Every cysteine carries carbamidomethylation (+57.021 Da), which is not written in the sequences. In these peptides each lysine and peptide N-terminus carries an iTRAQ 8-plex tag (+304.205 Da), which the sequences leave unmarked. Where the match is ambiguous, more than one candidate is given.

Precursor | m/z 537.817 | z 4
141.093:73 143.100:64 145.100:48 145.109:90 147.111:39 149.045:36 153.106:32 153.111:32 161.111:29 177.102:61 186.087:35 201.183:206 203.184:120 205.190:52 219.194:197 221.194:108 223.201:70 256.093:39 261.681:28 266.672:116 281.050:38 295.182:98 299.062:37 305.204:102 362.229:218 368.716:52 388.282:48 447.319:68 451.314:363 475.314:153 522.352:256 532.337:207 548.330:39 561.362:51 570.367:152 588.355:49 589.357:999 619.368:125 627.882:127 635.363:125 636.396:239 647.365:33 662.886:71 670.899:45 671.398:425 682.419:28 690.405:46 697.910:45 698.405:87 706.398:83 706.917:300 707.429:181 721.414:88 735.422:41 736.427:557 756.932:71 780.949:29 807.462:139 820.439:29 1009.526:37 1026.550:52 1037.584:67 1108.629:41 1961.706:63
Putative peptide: GLGGFASDKANAK
ID confidence: high, 99%
Modifications: only the fixed ones | Calculated mass: 2147.2467 Da | Matched intensity: 70%
Ions assigned:
141.093 73 unknown
143.100 64 unknown
145.100 48 unknown
145.109 90 unknown
147.111 39 unknown
149.045 36 unknown
153.106 32 unknown
153.111 32 unknown
161.111 29 unknown
177.102 61 unknown
186.087 35 AN internal
201.183 206 unknown
203.184 120 unknown
205.190 52 unknown
219.194 197 unknown
221.194 108 unknown
223.201 70 unknown
256.093 39 unknown
261.681 28 y_2^2
266.672 116 unknown
281.050 38 unknown
295.182 98 unknown
299.062 37 unknown
305.204 102 unknown
362.229 218 b_1
368.716 52 unknown
388.282 48 unknown
447.319 68 a_2
451.314 363 y_1
475.314 153 b_2
522.352 256 y_2
532.337 207 b_3
548.330 39 DK internal
561.362 51 a_4
570.367 152 y_5^2
588.355 49 unknown
589.357 999 b_4
619.368 125 y_3-NH3
627.882 127 y_6^2
635.363 125 SDK internal
636.396 239 y_3
647.365 33 unknown
662.886 71 y_7-NH3^2
670.899 45 unknown
671.398 425 y_7^2
682.419 28 unknown
690.405 46 y_4-NH3
697.910 45 y_8-H2O^2
698.405 87 y_8-NH3^2
706.398 83 ASDK internal
706.917 300 y_8^2
707.429 181 y_4
721.414 88 b_9^2
735.422 41 unknown
736.427 557 b_5
756.932 71 b_10^2
780.949 29 unknown
807.462 139 b_6
820.439 29 unknown
1009.526 37 b_8
1026.550 52 unknown
1037.584 67 unknown
1108.629 41 unknown
1961.706 63 unknown

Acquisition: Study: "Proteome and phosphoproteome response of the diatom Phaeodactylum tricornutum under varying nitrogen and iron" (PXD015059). Derived from Phaeodactylum tricornutum. Recorded for this sample: material: cells; fraction: fraction 2. The mass spectrometer was LTQ Orbitrap Velos.